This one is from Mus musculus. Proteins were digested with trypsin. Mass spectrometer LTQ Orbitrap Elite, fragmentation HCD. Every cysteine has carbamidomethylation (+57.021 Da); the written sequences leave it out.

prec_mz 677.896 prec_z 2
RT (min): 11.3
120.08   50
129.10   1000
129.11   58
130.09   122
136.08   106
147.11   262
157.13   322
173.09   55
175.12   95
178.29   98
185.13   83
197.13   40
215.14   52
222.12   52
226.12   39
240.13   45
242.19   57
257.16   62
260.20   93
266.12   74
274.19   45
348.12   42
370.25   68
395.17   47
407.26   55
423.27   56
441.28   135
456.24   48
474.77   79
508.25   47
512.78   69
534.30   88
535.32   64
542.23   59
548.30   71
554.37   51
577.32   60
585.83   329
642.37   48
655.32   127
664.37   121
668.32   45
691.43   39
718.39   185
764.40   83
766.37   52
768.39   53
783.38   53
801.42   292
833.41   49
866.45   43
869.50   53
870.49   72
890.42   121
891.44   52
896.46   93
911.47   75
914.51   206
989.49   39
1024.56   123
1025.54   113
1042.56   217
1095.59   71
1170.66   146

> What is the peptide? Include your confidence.
AIKQIHEQFIK
Reliability: very strong, 99%

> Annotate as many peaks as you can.
120.08 is F immonium, 129.10 is y1-18, 130.09 is y1-17, 147.11 is y1, 157.13 is a2, 185.13 is b2, 242.19 is y2-18, 257.16 is int(KQ), 260.20 is y2, 370.25 is int(IKQ), 395.17 is int(HEQ), 407.26 is y3, 423.27 is b4-18, 441.28 is b4, 474.77 is b8(2+), 508.25 is int(QIHE), 512.78 is y8-18(2+), 535.32 is y4, 542.23 is int(HEQF), 548.30 is b9(2+), 554.37 is b5, 577.32 is y9-17(2+), 585.83 is y9(2+), 642.37 is y10(2+), 664.37 is y5, 691.43 is b6, 801.42 is y6, 914.51 is y7, 1024.56 is y8-18, 1025.54 is y8-17, 1042.56 is y8, 1095.59 is b9, 1170.66 is y9